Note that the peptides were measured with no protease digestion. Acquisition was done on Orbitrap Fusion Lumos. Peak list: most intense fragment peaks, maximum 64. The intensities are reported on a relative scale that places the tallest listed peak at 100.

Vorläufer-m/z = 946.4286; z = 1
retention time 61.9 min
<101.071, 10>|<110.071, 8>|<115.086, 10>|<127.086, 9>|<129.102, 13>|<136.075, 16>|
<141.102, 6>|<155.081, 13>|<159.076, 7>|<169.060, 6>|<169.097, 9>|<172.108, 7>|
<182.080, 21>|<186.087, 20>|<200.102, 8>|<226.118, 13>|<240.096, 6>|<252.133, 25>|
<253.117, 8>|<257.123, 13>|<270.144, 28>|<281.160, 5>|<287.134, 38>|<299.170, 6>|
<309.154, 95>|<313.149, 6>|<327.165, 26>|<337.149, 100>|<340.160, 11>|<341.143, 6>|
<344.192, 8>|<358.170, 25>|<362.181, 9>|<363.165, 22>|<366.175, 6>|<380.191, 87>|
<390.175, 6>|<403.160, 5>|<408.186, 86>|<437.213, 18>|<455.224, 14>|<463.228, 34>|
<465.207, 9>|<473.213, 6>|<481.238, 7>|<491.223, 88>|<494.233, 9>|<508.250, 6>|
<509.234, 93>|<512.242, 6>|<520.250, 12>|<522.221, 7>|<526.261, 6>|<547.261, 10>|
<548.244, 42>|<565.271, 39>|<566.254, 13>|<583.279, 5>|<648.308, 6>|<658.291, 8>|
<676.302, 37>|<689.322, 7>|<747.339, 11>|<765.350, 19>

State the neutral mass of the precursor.
That works out to 945.421 Da: (m/z − 1.00728) × 1.

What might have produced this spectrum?
[-17.0265]-QAGPATGQAY, probability 0.99

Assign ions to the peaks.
{"b4": 337.149, "a4": 309.154, "b6": 509.234, "b6-18": 491.223, "a5": 380.191, "b5": 408.186, "b7-18": 548.244, "TGQ internal": 287.134, "b8-18": 676.302, "PAT internal": 270.144, "GPAT internal": 327.165, "ATGQ internal": 358.170, "PAT-18 internal": 252.133, "y3-18": 363.165, "y1": 182.080, "GQ internal": 186.087, "b9": 765.350, "Y immonium": 136.075, "PATGQ internal": 455.224, "a2": 155.081, "GQA internal": 257.123, "AGP internal": 226.118, "b7": 566.254, "b9-18": 747.339, "Q immonium": 101.071, "PA internal": 169.097, "QA internal": 200.102, "y2": 253.117, "y7-18": 689.322, "y5-17": 522.221, "QA-28 internal": 172.108, "a6": 481.238, "TG internal": 159.076, "b5-18": 390.175, "PA-28 internal": 141.102, "b3": 240.096, "PATGQA internal": 526.261}